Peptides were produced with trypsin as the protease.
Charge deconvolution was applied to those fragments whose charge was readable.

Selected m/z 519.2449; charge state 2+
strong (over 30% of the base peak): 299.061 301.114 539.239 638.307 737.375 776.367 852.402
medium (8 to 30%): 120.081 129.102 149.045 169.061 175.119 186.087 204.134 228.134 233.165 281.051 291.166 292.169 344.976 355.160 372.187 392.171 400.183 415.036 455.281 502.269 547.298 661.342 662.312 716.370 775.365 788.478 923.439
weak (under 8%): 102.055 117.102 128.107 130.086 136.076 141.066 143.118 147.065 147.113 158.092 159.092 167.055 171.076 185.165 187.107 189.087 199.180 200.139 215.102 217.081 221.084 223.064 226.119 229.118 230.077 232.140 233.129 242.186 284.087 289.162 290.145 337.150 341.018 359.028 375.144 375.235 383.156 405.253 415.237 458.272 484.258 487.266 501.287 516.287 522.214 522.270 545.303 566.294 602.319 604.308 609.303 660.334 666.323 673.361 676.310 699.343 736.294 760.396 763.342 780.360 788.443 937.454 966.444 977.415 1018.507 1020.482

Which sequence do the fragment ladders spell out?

The uncharged mass of the precursor at m/z 519.2449 (2+) is 1036.475 Da.

y ladder as read from the C-terminus, with water plus a proton (19.018) as the base:
y1 175.119: +156.101 = R
y2 232.140: +57.021 = G
y3 392.171: +160.031 = C(+57.02)
y4 539.239: +147.068 = F
y5 638.307: +99.068 = V
y6 737.375: +99.068 = V
y7 852.402: +115.027 = D
y8 966.444: +114.042 = N
The gap from the last y ion to the whole peptide (MH+) is 71.04, which corresponds to A

Here is the b series, read from the N-terminus and starting from a proton (1.007):
b2 186.087: +185.080 = a gap that fits A + N, or G + Q (order open)
b3 301.114: +115.027 = D
b4 400.183: +99.069 = V

The spectrum matches ANDVVFC[Carbamidomethyl]GR, whose calculated mass is 1036.476 Da.

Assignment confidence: 99%
Ion assignments: 638.307 y(5), 539.239 y(4), 301.114 b(3), 852.402 y(7), 737.375 y(6), 186.087 b(2), 120.081 imm. F, 175.119 y(1), 392.171 y(3), 169.061 b(2)-NH3, 400.183 b(4), 372.187 a(4), 284.087 b(3)-NH3, 383.156 b(4)-NH3, 158.092 a(2), 232.140 y(2), 375.144 y(3)-NH3, 522.214 y(4)-NH3, 966.444 y(8)